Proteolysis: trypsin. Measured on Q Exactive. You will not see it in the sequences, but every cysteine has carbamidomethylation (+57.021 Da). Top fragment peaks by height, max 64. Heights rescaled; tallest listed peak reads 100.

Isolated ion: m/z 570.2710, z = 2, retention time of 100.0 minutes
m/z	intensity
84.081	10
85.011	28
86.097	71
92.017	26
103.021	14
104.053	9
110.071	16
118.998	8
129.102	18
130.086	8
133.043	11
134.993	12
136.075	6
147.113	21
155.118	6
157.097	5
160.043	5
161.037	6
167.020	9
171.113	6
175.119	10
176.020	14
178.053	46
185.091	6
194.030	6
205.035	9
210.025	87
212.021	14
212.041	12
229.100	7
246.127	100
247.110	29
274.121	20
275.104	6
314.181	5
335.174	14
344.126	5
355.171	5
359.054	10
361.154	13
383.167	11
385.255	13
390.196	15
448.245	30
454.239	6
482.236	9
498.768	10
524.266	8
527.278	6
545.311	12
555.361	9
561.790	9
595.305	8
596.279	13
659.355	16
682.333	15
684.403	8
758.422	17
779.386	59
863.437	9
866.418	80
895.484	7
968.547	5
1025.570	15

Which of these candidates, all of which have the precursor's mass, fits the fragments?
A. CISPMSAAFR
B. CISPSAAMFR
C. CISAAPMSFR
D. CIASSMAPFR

Pick B, CISPSAAMFR.

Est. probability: 99%
What each peak is: 246.127 -> a2; 866.418 -> y8; 86.097 -> Imm-L/I; 779.386 -> y7; 274.121 -> b2; 682.333 -> y6; 390.196 -> y7++; 361.154 -> b3; 133.043 -> a1; 175.119 -> y1; 104.053 -> Imm-M; 595.305 -> y5; 524.266 -> y4
Another precursor seems to contribute: IGGGGLEGIPLR (2+, m/z 569.83): 171.113 -> b2; 385.255 -> y3; 555.361 -> y5; 684.403 -> y6; 968.547 -> y10; 1025.570 -> y11